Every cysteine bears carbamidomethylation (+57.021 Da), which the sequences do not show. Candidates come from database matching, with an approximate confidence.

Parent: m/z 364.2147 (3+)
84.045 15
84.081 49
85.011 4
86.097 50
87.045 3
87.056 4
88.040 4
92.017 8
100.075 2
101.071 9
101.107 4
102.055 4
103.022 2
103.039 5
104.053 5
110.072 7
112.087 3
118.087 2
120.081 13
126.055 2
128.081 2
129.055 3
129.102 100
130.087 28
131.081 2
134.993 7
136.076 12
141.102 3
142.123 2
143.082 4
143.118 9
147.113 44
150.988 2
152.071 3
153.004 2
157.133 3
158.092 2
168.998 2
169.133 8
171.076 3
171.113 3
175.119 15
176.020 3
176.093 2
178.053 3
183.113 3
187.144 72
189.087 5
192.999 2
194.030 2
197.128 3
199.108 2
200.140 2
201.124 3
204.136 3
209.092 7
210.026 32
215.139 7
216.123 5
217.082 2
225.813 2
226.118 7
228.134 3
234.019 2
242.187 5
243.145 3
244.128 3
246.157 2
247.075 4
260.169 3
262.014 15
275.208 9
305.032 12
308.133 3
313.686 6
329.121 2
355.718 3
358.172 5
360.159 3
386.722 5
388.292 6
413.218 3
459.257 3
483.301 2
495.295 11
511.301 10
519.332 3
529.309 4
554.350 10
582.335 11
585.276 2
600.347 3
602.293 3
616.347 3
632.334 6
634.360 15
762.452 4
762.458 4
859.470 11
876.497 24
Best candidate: TLNKDMLKK
Confidence in the match: firm
Mods: none | Monoisotopic mass: 1089.6216 Da | Share of listed intensity explained: 55% | Backbone bonds with an ion: 8 of 8 | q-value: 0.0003 | Protein's organism: Saccharomyces cerevisiae | Measured neutral mass: 1089.622 Da | Residues whose order the peaks leave open: none
Peak identities:
129.102	y1-H2O
187.144	a2
86.097	L/I immonium
84.081	K-NH3 immonium
147.113	y1
130.087	y1-NH3
876.497	y7
634.360	y5
495.295	y8++
859.470	y7-NH3
275.208	y2
215.139	b2
388.292	y3
104.053	M immonium
358.172	internal-NKD
762.452	y6
87.056	N immonium
88.040	D immonium
101.107	K immonium
519.332	y4
616.347	y5-H2O
197.128	b2-H2O
360.159	internal-DML
260.169	y4++

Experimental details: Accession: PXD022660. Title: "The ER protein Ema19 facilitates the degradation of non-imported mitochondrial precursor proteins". The study's record names Chlamydomonas reinhardtii and Saccharomyces cerevisiae. Yeast grown in full glucose medium, glass-bead lysis, GFP-Trap pull-down, on-bead trypsin digest, C18 stage tips; 30 cm C18 column, 90 min gradient, Q Exactive HF, data-dependent top15 HCD. Sample details: material: cell lysate; medium: full medium with 2% glucose; extract: GFP-Trap co-immunoprecipitation, on-bead tryptic digest. Cleaved with trypsin. The spectra were recorded on Q Exactive HF. The peak lists were processed by MaxQuant, which moves fragments of known charge to their 1+ m/z.